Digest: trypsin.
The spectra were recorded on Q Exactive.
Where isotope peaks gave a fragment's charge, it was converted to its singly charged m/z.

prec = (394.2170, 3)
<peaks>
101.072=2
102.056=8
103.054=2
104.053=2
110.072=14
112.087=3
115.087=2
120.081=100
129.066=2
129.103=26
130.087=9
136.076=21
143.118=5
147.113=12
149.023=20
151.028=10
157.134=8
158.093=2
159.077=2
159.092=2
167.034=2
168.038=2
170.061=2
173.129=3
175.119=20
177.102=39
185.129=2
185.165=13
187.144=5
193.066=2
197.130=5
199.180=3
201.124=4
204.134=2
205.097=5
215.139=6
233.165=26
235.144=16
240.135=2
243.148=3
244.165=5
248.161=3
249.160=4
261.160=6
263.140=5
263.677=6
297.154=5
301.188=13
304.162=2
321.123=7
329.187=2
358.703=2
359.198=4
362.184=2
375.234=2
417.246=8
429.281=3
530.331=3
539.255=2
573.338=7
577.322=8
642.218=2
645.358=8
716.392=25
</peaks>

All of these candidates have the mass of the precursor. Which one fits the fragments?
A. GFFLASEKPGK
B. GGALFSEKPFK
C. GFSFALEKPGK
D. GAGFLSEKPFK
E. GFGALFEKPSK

Option A. b and y ion matches: 8 for A, 1 for B, 5 for C, 2 for D and 2 for E.

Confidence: confident
Labelled peaks:
147.11	y1
204.13	y2
301.19	y3
429.28	y4
645.36	y6
716.39	y7
358.70	y7 2+
205.10	b2
129.10	y1-H2O
130.09	y1-NH3
177.10	a2
102.06	Imm-E
120.08	Imm-F